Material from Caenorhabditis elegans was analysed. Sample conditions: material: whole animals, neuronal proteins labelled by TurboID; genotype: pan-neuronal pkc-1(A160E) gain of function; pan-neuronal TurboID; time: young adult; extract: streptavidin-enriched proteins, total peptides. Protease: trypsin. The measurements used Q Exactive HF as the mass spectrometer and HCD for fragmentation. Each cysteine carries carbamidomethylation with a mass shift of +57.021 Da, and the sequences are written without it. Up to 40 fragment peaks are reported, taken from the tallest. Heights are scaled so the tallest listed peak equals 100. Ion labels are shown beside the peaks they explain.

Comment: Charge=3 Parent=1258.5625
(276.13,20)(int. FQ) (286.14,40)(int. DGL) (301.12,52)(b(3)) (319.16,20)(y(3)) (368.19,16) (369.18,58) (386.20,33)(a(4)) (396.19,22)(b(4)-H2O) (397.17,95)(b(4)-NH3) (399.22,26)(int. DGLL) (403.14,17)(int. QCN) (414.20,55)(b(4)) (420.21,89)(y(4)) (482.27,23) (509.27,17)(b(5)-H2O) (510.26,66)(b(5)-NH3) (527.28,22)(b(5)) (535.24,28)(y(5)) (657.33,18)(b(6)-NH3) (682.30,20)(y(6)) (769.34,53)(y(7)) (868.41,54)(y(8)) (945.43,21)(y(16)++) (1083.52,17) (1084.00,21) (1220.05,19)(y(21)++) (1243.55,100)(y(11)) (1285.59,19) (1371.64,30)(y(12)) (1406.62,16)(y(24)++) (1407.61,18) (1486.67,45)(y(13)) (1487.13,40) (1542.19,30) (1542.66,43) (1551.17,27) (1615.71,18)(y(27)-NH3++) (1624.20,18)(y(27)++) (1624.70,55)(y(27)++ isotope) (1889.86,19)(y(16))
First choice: QDGLLFQCNQMSADYLFQQDKPYDVSFDTGDK
Probability correct: 0.99
Monoisotopic mass: 3772.6661 Da; Mass error: -0.1 ppm; Bond coverage: 15 of 31; Taxon: Caenorhabditis elegans; Neutral mass: 3772.666 Da